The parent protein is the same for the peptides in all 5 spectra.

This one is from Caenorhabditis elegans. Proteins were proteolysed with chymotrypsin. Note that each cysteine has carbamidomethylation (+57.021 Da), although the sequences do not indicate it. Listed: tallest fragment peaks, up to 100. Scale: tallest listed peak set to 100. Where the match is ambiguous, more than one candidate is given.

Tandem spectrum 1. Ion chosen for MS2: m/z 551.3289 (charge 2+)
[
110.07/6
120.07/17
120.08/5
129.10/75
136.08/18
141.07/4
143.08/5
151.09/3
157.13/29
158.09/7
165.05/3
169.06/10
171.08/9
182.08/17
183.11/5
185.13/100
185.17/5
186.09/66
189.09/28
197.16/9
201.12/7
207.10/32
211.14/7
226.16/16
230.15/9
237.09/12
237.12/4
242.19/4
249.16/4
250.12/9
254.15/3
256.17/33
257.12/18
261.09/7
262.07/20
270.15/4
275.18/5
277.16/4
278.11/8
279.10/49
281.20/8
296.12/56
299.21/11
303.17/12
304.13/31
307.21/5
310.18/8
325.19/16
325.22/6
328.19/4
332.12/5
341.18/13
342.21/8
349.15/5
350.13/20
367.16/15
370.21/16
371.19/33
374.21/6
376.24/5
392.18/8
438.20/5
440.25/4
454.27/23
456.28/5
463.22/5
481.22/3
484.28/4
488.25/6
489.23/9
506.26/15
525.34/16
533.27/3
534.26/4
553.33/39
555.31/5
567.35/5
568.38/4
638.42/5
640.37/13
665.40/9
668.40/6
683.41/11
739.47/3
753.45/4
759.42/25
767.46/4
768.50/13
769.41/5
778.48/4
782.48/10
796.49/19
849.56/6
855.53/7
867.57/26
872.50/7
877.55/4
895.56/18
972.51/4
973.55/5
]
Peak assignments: 120.07: y1 +T, 207.10: y2 +S, 759.42: y7, 872.50: y8 +L, 973.55: y9 +T, 230.15: b2 +KT, 568.38: b5 +LPK, 683.41: b6 +D, 342.21: b6²⁺, 796.49: b7 +I, 895.56: b8 +V, 189.09: y2-H2O, 325.22: b3-H2O, 665.40: b6-H2O, 778.48: b7-H2O, 877.55: b8-H2O, 768.50: a7, 867.57: a8
Match: KTLPKDIVST
How sure: 0.99
Next best: none

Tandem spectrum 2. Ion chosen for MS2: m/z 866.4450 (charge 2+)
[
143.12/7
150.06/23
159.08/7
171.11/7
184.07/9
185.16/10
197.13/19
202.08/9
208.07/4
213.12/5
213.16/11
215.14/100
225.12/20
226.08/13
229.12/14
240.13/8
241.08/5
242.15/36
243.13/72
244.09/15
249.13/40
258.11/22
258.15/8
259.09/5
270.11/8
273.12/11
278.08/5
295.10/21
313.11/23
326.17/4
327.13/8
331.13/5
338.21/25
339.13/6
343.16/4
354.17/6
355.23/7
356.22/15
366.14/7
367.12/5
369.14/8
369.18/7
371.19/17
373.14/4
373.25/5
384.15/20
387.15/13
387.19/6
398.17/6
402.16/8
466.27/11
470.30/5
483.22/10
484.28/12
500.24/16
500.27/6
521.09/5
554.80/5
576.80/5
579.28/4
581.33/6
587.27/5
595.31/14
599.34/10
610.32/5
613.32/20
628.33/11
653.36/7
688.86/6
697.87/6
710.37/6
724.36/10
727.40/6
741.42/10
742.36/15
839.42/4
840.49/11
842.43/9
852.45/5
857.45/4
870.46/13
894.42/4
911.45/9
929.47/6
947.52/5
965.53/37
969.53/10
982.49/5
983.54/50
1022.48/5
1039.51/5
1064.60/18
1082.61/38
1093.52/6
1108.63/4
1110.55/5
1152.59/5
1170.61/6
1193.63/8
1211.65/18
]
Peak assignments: 150.06: y1 +M, 249.13: y2 +V, 243.13: b2 +EI, 356.22: b3 +L, 484.28: b4 +Q, 613.32: b5 +E, 742.36: b6 +E, 870.46: b7 +K, 983.54: b8 +L, 1082.61: b9 +V, 1211.65: b10 +E, 225.12: b2-H2O, 338.21: b3-H2O, 466.27: b4-H2O, 595.31: b5-H2O, 724.36: b6-H2O, 852.45: b7-H2O, 965.53: b8-H2O, 1064.60: b9-H2O, 1193.63: b10-H2O, 697.87: b12-H2O²⁺, 215.14: a2, 857.45: precursor-H2O²⁺, 143.12: internal AV-CO, 159.08: internal SA, 171.11: internal AV, 184.07: internal NS-H2O, 185.16: internal LV-CO, 202.08: internal NS, 213.16: internal LV, 226.08: internal EN-H2O, 229.12: internal VE, 240.13: internal EK-H2O, 241.08: internal EE-H2O, 242.15: internal LQ, 244.09: internal EN, 258.11: internal QE, 258.15: internal EK, 259.09: internal EE, 273.12: internal NSA, 313.11: internal ENS-H2O, 331.13: internal ENS, 343.16: internal VEN, 355.23: internal ILQ, 369.14: internal QEE-H2O, 369.18: internal EEK-H2O, 371.19: internal LQE, 387.15: internal QEE, 387.19: internal EEK, 402.16: internal ENSA, 470.30: internal EKLV, 500.24: internal LQEE, 500.27: internal EEKL
Match: EILQEEKLVENSAVM
How sure: 0.99
Next best: none

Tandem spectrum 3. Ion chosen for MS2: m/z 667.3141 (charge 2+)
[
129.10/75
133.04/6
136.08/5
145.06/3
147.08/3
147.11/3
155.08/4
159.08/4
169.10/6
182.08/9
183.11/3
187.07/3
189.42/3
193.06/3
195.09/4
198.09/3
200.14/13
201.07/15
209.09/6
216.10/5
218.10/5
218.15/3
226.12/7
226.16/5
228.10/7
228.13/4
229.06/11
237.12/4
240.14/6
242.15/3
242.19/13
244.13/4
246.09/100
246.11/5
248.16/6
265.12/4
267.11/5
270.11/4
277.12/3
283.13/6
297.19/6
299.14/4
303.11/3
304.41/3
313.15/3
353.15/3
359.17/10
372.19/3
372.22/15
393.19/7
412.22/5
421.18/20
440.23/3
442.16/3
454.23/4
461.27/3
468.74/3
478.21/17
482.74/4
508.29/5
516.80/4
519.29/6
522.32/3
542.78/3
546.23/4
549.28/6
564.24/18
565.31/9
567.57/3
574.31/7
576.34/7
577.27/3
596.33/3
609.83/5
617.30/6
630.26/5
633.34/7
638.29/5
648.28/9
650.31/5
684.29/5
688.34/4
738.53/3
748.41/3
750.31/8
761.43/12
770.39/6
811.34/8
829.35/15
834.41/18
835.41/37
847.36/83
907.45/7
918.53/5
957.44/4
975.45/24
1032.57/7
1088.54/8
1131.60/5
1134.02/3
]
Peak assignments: 182.08: y1 +Y, 283.13: y2 +T, 564.24: y5 +HGS, 750.31: y7 +GE, 847.36: y8 +P, 975.45: y9 +K, 1088.54: y10 +I, 246.09: b2 +MN, 359.17: b3 +I, 770.39: b7, 907.45: b8 +H, 454.23: b8²⁺, 482.74: b9²⁺ +G, 265.12: y2-H2O, 546.23: y5-H2O, 829.35: y8-H2O, 957.44: y9-H2O, 229.06: b2-NH3, 218.10: a2, 412.22: internal KPGE, 421.18: internal PGEH, 478.21: internal PGEHG, 136.08: imm Y
Match: MNIKPGEHGSTY
How sure: 0.99
Next best: none

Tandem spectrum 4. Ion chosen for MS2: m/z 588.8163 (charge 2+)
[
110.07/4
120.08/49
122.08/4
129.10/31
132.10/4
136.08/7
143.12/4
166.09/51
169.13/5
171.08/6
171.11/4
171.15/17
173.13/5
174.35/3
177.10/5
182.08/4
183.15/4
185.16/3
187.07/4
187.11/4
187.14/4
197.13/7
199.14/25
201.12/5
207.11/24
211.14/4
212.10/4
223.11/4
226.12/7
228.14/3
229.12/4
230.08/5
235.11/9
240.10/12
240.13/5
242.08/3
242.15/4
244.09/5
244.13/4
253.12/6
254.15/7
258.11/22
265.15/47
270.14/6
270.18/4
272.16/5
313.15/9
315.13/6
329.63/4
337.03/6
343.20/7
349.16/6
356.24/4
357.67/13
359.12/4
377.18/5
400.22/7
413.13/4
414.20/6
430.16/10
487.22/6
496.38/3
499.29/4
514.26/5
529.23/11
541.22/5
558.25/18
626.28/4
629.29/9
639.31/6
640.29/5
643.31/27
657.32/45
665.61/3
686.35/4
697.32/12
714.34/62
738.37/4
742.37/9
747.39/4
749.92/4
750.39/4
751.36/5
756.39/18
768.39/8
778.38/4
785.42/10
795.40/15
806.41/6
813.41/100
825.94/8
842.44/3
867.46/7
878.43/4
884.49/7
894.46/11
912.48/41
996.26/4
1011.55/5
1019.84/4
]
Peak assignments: 166.09: y1 +F, 265.15: y2 +V, 400.22: b4, 514.26: b5 +N, 643.31: b6 +E, 714.34: b7 +A, 357.67: b7²⁺, 813.41: b8 +V, 912.48: b9 +V, 1011.55: b10 +V, 626.28: b6-NH3, 697.32: b7-NH3, 349.16: b7-NH3²⁺, 795.40: b8-H2O, 894.46: b9-H2O, 129.10: a2, 686.35: a7, 785.42: a8, 884.49: a9, 143.12: internal AV-CO, 171.11: internal AV, 171.15: internal VV-CO, 199.14: internal VV, 230.08: internal DN, 244.09: internal NE, 244.13: internal KD, 270.18: internal AVV, 315.13: internal NEA, 343.20: internal VKD, 359.12: internal DNE, 414.20: internal NEAV, 430.16: internal DNEA, 487.22: internal KDNE, 120.08: imm F
Match: GVKDNEAVVVF
How sure: 0.99
Next best: none

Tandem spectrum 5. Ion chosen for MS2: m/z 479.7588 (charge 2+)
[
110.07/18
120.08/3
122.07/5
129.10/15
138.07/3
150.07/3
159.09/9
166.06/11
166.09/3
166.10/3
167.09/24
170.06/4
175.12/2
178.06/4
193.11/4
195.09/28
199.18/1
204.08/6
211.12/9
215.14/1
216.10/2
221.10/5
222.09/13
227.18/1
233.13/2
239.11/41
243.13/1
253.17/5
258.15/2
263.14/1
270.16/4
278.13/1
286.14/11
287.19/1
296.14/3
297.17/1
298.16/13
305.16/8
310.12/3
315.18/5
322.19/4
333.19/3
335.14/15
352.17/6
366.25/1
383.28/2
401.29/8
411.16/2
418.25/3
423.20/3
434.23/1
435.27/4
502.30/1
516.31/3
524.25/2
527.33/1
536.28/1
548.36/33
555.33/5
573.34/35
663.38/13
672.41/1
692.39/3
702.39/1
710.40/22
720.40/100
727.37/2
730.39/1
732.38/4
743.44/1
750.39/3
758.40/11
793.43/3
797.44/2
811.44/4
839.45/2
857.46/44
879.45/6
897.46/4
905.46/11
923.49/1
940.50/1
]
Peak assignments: 166.09: y1 +F, 322.19: y2 +R, 435.27: y3 +I, 548.36: y4 +I, 663.38: y5 +D, 720.40: y6 +G, 857.46: y7 +H, 239.11: b2 +TH, 296.14: b3 +G, 411.16: b4 +D, 524.25: b5 +I, 793.43: b7 +IR, 305.16: y2-NH3, 418.25: y3-NH3, 702.39: y6-H2O, 839.45: y7-H2O, 221.10: b2-H2O, 278.13: b3-H2O, 211.12: a2, 167.09: internal HG-CO, 195.09: internal HG, 199.18: internal II-CO, 227.18: internal II, 286.14: internal GDI, 310.12: internal HGD, 383.28: internal IIR, 423.20: internal HGDI, 110.07: imm H, 120.08: imm F
Match: THGDIIRF
How sure: 0.99
Next best: none

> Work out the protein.
Probable ornithine aminotransferase, mitochondrial (oatr-1, Q18040).

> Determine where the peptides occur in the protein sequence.
GVKDNEAVVVF (143-153), MNIKPGEHGSTY (293-304), EILQEEKLVENSAVM (319-333), KTLPKDIVST (342-351), THGDIIRF (386-393).

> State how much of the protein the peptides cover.
Together they cover 56 out of 422 residues (13%).